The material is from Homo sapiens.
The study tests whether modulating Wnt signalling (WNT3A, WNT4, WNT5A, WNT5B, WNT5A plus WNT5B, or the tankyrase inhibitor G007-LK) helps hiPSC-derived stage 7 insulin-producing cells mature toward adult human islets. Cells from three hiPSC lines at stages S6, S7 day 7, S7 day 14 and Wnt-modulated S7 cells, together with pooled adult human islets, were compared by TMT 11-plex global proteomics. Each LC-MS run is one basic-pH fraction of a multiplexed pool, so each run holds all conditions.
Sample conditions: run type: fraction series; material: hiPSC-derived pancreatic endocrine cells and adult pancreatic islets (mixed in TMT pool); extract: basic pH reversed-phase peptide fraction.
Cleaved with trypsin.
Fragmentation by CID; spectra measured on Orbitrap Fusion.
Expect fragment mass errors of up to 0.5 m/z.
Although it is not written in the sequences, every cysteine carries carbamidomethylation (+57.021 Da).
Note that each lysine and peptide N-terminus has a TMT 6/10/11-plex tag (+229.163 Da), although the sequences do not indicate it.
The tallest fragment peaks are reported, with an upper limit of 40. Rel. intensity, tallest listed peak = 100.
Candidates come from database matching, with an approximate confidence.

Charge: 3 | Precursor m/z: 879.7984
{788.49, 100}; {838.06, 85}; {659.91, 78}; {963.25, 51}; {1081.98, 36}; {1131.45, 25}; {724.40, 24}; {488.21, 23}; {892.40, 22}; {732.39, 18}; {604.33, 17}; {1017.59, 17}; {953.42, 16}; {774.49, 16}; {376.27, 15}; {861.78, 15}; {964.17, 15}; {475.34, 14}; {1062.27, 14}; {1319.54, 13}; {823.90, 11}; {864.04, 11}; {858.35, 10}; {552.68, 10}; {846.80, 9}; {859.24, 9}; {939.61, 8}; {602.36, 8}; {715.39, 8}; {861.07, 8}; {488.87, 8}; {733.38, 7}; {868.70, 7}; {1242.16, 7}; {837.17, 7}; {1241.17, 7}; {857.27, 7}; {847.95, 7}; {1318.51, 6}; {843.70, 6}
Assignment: WKSDEVDEQVACQEVK 0.99
Modified residues: only the fixed ones | Chemical formula: C106[13C]12H188N25[15N]3O37S | Theoretical neutral mass: 2636.3725 Da | Matched intensity: 78% | Bond coverage: 12 of 15 | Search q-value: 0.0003 | Protein: A-kinase anchor protein 12 (AKAP12, Q02952) | Position in protein: 1510-1525 | Protein's organism: Homo sapiens | Precursor neutral mass: 2636.373 Da | Residues whose order the peaks leave open: W1-D4
Interpreted peaks: 376.27 [y1+] | 475.34 [y2+] | 488.21 [b4++] | 552.68 [b5++] | 602.36 [b6++] | 604.33 [y3+] | 659.91 [b7++] | 715.39 [y4-NH3+ or b8-H2O++] | 724.40 [b8++] | 732.39 [y4+] | 733.38 [y4+ isotope] | 788.49 [b9++] | 838.06 [b10++] | 892.40 [y5+] | 953.42 [b12++] | 963.25 [y6+] | 964.17 [y6+ isotope] | 1017.59 [b13++] | 1081.98 [b14++] | 1131.45 [b15++] | 1318.51 [b7+] | 1319.54 [y9+]